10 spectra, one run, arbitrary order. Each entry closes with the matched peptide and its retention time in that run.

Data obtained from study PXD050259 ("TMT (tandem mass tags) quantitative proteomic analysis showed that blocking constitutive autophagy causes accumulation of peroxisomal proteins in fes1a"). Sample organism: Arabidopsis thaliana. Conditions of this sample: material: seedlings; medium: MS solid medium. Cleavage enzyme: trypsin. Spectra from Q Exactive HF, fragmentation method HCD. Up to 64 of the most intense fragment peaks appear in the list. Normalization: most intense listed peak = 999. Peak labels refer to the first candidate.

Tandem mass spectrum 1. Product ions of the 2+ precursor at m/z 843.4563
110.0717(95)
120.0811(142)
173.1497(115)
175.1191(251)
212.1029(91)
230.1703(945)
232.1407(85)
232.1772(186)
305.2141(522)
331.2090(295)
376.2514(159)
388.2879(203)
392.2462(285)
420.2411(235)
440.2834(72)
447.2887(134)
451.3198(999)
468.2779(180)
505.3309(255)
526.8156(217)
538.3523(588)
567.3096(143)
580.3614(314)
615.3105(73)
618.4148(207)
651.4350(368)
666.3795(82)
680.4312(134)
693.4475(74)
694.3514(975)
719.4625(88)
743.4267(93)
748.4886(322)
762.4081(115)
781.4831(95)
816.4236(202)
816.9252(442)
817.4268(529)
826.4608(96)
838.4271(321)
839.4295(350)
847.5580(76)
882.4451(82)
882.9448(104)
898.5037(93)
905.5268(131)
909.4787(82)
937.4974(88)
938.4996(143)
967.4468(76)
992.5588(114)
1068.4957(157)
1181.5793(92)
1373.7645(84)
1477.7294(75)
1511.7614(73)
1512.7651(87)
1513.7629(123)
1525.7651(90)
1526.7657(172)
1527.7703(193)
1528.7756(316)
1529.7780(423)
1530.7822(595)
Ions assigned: y1 +R at 175.1191, y2 +G at 232.1407, y3 +V at 331.2090, y6 +SFE at 694.3514, y9 +SAD at 967.4468, y10 +T at 1068.4957, y11 +I at 1181.5793, b1 +[TMTpro]-S at 392.2462, b2 +L at 505.3309, b3 +I at 618.4148, b4 +T at 719.4625, b7 +SAD at 992.5588, imm F at 120.0811, whole tag at 305.2141
Peptide: [TMTpro]-SLITSADSFEVGR
ID confidence: 99%
Alternatives: none in contention
RT: 69.1 min

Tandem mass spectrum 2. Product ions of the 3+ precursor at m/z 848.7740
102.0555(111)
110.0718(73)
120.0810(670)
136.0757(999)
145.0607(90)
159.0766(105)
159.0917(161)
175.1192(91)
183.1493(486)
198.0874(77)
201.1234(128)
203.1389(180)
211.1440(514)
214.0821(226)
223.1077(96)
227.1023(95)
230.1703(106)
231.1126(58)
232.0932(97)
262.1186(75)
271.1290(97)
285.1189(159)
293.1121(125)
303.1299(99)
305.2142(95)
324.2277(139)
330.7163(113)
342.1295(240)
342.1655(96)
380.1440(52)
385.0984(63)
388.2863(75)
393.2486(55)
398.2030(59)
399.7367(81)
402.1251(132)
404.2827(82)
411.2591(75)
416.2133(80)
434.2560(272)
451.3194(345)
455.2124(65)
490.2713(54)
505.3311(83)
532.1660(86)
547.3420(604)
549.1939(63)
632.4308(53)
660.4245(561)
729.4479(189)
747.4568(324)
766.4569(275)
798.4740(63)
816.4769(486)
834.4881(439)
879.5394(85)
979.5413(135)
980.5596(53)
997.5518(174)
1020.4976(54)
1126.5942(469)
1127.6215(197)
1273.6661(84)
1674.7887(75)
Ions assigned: y2 +AL at 203.1389, b1 +[TMTpro]-E at 434.2560, b2 +L at 547.3420, b3 +L at 660.4245, b4 +S at 747.4568, b5 +S at 834.4881, b6 +Y at 997.5518, b7 +E at 1126.5942, b8 +F at 1273.6661, b12 at 1674.7887, y5-H2O at 416.2133, b4-H2O at 729.4479, b5-H2O at 816.4769, b6-H2O at 979.5413, a3 at 632.4308, internal SG at 145.0607, internal SA at 159.0766, internal IP-CO at 183.1493, internal LS at 201.1234, internal IP at 211.1440, internal SGS-H2O at 214.0821, internal SGS at 232.0932, internal FN at 262.1186, internal YE at 293.1121, internal SGSA at 303.1299, internal IPI at 324.2277, internal SYE at 380.1440, internal NGDD at 402.1251, internal PIIS at 411.2591, imm E at 102.0555, imm F at 120.0810, imm Y at 136.0757, whole tag at 305.2142
Peptide: [TMTpro]-ELLSSYEFNGDDIPIISGSAL
ID confidence: 99%
Alternatives: none in contention
RT: 81.4 min

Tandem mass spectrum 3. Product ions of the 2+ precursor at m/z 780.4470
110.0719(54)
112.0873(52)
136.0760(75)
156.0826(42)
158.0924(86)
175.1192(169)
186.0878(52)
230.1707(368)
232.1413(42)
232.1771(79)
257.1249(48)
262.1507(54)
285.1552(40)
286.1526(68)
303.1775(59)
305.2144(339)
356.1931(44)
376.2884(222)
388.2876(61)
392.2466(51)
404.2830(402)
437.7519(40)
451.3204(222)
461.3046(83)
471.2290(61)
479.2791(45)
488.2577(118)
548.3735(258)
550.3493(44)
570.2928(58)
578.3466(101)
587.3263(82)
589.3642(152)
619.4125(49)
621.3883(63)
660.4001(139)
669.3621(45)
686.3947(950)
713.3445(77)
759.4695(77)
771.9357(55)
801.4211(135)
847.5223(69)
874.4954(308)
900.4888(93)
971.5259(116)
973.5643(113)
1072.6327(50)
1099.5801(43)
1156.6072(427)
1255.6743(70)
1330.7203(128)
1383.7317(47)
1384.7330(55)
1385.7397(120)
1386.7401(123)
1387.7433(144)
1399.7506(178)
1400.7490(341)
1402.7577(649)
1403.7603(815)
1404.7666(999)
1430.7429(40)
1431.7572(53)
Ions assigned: y1 +R at 175.1192, y2 +G at 232.1413, y3 +A at 303.1775, y5 +GQ at 488.2577, y6 +V at 587.3263, y7 +V at 686.3947, y8 +D at 801.4211, y9 +V at 900.4888, y10 +A at 971.5259, y11 +Q at 1099.5801, y12 +G at 1156.6072, b1 +[TMTpro]-V at 404.2830, b2 +G at 461.3046, b3 +Q at 589.3642, b4 +A at 660.4001, b5 +V at 759.4695, b6 +D at 874.4954, b7 +V at 973.5643, b8 +V at 1072.6327, y1-NH3 at 158.0924, y3-NH3 at 286.1526, y5-NH3 at 471.2290, y7-NH3 at 669.3621, a1 at 376.2884, prec-NH3++ at 771.9357, internal GQ at 186.0878, internal GQA at 257.1249, internal VGQ at 285.1552, internal GQAV at 356.1931, imm R-NH3 at 112.0873, whole tag at 305.2144
Peptide: [TMTpro]-VGQAVDVVGQAGR
ID confidence: 99%
Alternatives: none in contention
RT: 49.4 min

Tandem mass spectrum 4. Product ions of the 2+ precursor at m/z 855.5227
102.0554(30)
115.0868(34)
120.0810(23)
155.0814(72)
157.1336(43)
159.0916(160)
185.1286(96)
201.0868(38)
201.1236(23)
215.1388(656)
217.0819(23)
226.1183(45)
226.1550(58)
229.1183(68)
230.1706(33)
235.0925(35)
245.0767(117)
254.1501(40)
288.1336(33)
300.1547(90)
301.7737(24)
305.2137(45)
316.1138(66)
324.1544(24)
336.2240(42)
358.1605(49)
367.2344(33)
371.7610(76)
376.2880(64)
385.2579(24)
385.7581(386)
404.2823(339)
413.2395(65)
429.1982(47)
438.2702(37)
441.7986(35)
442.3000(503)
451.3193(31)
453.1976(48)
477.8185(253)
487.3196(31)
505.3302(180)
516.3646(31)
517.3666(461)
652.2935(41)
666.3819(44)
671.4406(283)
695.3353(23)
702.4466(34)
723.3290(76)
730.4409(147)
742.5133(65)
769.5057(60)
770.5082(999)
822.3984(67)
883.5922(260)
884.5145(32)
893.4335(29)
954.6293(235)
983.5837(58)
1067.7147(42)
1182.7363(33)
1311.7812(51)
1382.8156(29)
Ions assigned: y2 +PV at 215.1388, b1 +[TMTpro]-V at 404.2823, b2 +L at 517.3666, b4 +PG at 671.4406, b5 +V at 770.5082, b6 +I at 883.5922, b7 +A at 954.6293, b8 +L at 1067.7147, b9 +D at 1182.7363, b10 +E at 1311.7812, b11 +A at 1382.8156, a1 at 376.2880, a5 at 742.5133, internal PG at 155.0814, internal IA-CO at 157.1336, internal IA at 185.1286, internal EA at 201.0868, internal LD-CO at 201.1236, internal DE-CO at 217.0819, internal LD at 229.1183, internal DE at 245.0767, internal PGV at 254.1501, internal ALD at 300.1547, internal DEA at 316.1138, internal LDE at 358.1605, internal LPGV at 367.2344, internal IALD at 413.2395, internal ALDE at 429.1982, internal PGVIA at 438.2702, imm E at 102.0554, whole tag at 305.2137
Peptide: [TMTpro]-VLPGVIALDEAIPV
ID confidence: 99%
Alternatives: none in contention
RT: 82.6 min

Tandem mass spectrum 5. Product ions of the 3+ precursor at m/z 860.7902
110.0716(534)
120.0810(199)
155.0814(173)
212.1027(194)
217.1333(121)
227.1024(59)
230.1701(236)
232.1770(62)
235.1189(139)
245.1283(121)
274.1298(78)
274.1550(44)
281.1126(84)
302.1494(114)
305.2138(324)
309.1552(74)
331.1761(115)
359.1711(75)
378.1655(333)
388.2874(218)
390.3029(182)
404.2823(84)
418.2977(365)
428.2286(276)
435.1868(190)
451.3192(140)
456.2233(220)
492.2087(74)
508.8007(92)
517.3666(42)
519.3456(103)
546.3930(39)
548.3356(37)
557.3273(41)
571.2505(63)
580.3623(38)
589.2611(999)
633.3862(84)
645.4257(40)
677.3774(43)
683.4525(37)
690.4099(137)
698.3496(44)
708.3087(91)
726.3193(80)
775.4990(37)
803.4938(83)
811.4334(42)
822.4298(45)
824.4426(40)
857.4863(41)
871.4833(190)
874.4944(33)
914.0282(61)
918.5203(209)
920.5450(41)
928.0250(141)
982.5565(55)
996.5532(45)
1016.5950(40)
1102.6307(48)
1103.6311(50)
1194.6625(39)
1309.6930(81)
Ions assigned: y2 +FD at 281.1126, y3 +P at 378.1655, y4 +G at 435.1868, y5 +G at 492.2087, y6 +P at 589.2611, y7 +H at 726.3193, b1 +[TMTpro]-I at 418.2977, b2 +T at 519.3456, b3 +N at 633.3862, b4 +G at 690.4099, b5 +L at 803.4938, b6 +D at 918.5203, b10++ at 871.4833, b11++ +L at 928.0250, b12++ +H at 996.5532, y6-H2O at 571.2505, y7-H2O at 708.3087, a1 at 390.3029, a5 at 775.4990, internal PG at 155.0814, internal PGG at 212.1027, internal PF-CO at 217.1333, internal HP at 235.1189, internal PF at 245.1283, internal GPF at 302.1494, internal PGGP at 309.1552, internal GGPF at 359.1711, internal PGGPF at 456.2233, internal K[TMTpro]L at 546.3930, internal DK[TMTpro] at 548.3356, internal EDK[TMTpro] at 677.3774, internal K[TMTpro]LH at 683.4525, internal FEDK[TMTpro] at 824.4426, imm H at 110.0716, imm F at 120.0810, whole tag at 305.2138
Peptide: [TMTpro]-ITNGLDFEDK[TMTpro]LHPGGPFD
ID confidence: 99%
Alternatives: none in contention
RT: 75.7 min

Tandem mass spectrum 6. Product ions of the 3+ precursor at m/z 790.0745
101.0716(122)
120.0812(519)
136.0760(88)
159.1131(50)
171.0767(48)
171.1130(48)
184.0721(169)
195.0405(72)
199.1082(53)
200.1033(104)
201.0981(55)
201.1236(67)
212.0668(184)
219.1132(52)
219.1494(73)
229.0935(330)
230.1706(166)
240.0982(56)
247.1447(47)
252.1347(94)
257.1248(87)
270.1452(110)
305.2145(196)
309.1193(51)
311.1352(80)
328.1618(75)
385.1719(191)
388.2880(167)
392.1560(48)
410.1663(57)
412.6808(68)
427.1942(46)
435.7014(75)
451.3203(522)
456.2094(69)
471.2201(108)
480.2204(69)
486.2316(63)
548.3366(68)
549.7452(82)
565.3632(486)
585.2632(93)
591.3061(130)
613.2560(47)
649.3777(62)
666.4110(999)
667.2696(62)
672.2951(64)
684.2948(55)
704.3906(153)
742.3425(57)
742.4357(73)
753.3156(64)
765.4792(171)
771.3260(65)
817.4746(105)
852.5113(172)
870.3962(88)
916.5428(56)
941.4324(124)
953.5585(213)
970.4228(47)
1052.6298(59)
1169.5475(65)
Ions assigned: y1 +K[TMTpro] at 451.3203, y2 +N at 565.3632, y3 +T at 666.4110, y4 +V at 765.4792, y5 +S at 852.5113, y6 +T at 953.5585, y7 +V at 1052.6298, b2 +NN at 229.0935, b4 +PT at 427.1942, b6 +AD at 613.2560, b7 +A at 684.2948, b8 +S at 771.3260, b10 +AQ at 970.4228, y2-NH3 at 548.3366, y3-NH3 at 649.3777, b2-NH3 at 212.0668, b3-NH3 at 309.1193, b4-NH3 at 410.1663, b5-H2O at 480.2204, b7-NH3 at 667.2696, b8-H2O at 753.3156, a2 at 201.0981, a6 at 585.2632, internal PT-CO at 171.1130, internal PT at 199.1082, internal AQ at 200.1033, internal VT at 201.1236, internal AF at 219.1132, internal FV-CO at 219.1494, internal FV at 247.1447, internal PTA-H2O at 252.1347, internal QQ at 257.1248, internal PTA at 270.1452, internal AQQ at 328.1618, internal PTAD at 385.1719, internal PTADA at 456.2094, imm Q at 101.0716, imm F at 120.0812, whole tag at 305.2145
Peptide: NNPTADASAQQAFVTSVTNK[TMTpro]
ID confidence: 99%
Alternatives: none in contention
RT: 60.3 min

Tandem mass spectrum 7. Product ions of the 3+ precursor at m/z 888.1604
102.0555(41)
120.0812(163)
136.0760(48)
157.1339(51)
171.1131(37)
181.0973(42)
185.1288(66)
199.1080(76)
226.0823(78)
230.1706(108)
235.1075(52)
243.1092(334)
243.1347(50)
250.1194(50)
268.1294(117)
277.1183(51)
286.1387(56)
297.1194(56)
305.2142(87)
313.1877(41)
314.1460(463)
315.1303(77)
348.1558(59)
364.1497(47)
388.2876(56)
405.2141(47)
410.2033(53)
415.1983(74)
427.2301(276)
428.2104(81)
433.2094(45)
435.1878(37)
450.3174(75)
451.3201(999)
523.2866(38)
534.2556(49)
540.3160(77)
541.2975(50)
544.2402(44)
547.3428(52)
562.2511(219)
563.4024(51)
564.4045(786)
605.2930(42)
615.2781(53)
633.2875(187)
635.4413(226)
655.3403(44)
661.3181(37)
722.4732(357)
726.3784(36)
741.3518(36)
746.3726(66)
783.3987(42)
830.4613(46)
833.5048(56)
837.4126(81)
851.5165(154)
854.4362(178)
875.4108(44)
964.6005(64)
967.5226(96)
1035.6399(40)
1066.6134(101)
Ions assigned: y1 +K[TMTpro] at 451.3201, y2 +I at 564.4045, y3 +A at 635.4413, y4 +S at 722.4732, y5 +E at 851.5165, y6 +L at 964.6005, y7 +A at 1035.6399, b2 +NQ at 243.1092, b3 +A at 314.1460, b4 +L at 427.2301, b5 +I at 540.3160, b6 +D at 655.3403, b7 +A at 726.3784, b8 +G at 783.3987, b9 +A at 854.4362, b10 +I at 967.5226, y5-H2O at 833.5048, b2-NH3 at 226.0823, b3-NH3 at 297.1194, b4-NH3 at 410.2033, b5-NH3 at 523.2866, b9-NH3 at 837.4126, internal AL-CO at 157.1339, internal PT-CO at 171.1131, internal PT-H2O at 181.0973, internal AL at 185.1288, internal PT at 199.1080, internal SF at 235.1075, internal LE at 243.1347, internal PTS-H2O at 268.1294, internal FE at 277.1183, internal PTS at 286.1387, internal QAL at 313.1877, internal DAGA at 315.1303, internal FEA at 348.1558, internal SFE at 364.1497, internal PTSF at 433.2094, internal SFEA at 435.1878, internal PTSFE at 562.2511, internal PTSFEA at 633.2875, imm E at 102.0555, imm F at 120.0812, whole tag at 305.2142
Peptide: NQALIDAGAIVPTSFEALESAIK[TMTpro]
ID confidence: 99%
Alternatives: none in contention
RT: 80.8 min

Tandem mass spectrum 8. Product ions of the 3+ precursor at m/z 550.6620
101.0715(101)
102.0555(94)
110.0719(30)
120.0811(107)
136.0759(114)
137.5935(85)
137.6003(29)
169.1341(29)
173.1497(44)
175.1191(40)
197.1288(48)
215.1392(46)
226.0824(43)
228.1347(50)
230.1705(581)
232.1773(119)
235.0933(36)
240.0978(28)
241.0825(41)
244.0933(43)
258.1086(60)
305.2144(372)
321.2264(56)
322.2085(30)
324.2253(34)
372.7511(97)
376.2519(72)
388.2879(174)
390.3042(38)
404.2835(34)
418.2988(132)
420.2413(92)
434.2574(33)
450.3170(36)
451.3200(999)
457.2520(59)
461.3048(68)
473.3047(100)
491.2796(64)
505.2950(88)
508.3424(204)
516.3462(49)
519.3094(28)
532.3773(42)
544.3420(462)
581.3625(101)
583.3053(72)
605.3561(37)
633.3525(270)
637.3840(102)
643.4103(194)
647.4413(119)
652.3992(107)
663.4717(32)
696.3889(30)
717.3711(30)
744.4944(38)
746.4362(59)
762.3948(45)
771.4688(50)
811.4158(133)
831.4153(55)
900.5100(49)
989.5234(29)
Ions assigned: y1 +K[TMTpro] at 451.3200, y2 +G at 508.3424, y3 +E at 637.3840, b2 +[TMTpro]-PA at 473.3047, b3 +A at 544.3420, b4 +V at 643.4103, b5 +Q at 771.4688, b6 +E at 900.5100, a3 at 516.3462, imm Q at 101.0715, imm E at 102.0555, whole tag at 305.2144
Peptide: [TMTpro]-PAAVQELEGK[TMTpro]
ID confidence: 99%
Alternatives: none in contention
RT: 58.6 min

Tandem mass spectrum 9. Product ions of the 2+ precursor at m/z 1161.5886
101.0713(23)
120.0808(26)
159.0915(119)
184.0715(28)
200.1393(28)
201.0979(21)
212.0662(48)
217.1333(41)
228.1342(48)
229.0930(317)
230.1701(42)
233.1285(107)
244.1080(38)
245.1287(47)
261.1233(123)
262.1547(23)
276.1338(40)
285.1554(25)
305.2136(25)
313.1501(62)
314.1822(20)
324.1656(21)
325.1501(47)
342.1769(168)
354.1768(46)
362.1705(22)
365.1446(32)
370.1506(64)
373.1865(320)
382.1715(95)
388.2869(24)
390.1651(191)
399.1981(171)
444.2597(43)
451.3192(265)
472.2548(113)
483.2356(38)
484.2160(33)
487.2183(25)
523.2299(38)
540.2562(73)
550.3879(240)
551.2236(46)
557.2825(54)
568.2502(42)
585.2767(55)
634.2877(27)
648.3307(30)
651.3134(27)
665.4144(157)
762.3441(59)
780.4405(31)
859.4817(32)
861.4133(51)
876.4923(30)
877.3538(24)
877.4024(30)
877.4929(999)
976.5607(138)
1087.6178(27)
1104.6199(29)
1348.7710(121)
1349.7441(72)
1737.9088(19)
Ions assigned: y1 +K[TMTpro] at 451.3192, y2 +V at 550.3879, y3 +D at 665.4144, y4 +D at 780.4405, y5 +P at 877.4929, y6 +V at 976.5607, y7 +Q at 1104.6199, y12 at 1737.9088, b2 +NN at 229.0930, b3 +L at 342.1769, b4 +G at 399.1981, b5 +W at 585.2767, y5-H2O at 859.4817, b2-NH3 at 212.0662, b3-H2O at 324.1656, b3-NH3 at 325.1501, b4-NH3 at 382.1715, b5-NH3 at 568.2502, a2 at 201.0979, a3 at 314.1822, a5 at 557.2825, internal NL-CO at 200.1393, internal PF-CO at 217.1333, internal NL at 228.1342, internal PY-CO at 233.1285, internal GW at 244.1080, internal PF at 245.1287, internal PY at 261.1233, internal FQ at 276.1338, internal NLG at 285.1554, internal PFQ at 373.1865, internal PYE at 390.1651, internal PFQV at 472.2548, internal PYEP at 487.2183, internal PYEPF at 634.2877, internal PYEPFQ at 762.3441, imm Q at 101.0713, imm F at 120.0808, imm W at 159.0915, whole tag at 305.2136
Peptide: NNLGWPYEPFQVPDDVK[TMTpro]
ID confidence: 99%
Alternatives: none in contention
RT: 77.0 min

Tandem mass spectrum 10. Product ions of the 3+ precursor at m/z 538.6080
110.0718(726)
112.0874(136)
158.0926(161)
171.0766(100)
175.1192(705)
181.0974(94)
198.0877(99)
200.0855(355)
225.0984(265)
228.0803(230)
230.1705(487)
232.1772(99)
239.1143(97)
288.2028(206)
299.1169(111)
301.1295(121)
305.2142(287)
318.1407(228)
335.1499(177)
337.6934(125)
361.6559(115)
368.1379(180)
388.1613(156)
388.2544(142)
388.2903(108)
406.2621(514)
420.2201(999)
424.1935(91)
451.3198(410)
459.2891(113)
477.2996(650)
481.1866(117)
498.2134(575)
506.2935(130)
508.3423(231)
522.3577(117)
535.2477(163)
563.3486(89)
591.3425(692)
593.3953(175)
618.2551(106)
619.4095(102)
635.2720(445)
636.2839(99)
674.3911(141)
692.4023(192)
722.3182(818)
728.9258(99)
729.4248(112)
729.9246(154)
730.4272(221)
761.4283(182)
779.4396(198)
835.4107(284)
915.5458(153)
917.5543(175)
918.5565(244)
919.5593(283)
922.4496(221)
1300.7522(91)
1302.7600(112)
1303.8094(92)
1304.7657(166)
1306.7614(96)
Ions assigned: y1 +R at 175.1192, y2 +C[Carbamidomethyl] at 335.1499, y3 +Y at 498.2134, y4 +H at 635.2720, y4++ at 318.1407, y5++ +S at 361.6559, b1 +[TMTpro]-T at 406.2621, b2 +A at 477.2996, b3 +N at 591.3425, y1-NH3 at 158.0926, y3-NH3 at 481.1866, b2-H2O at 459.2891, a3 at 563.3486, internal SH at 225.0984, internal HY at 301.1295, internal SHY at 388.1613, imm H at 110.0718, imm R-NH3 at 112.0874, whole tag at 305.2142
Peptide: [TMTpro]-TANTSLSHYC[Carbamidomethyl]R
ID confidence: 99%
Alternatives: none in contention
RT: 24.2 min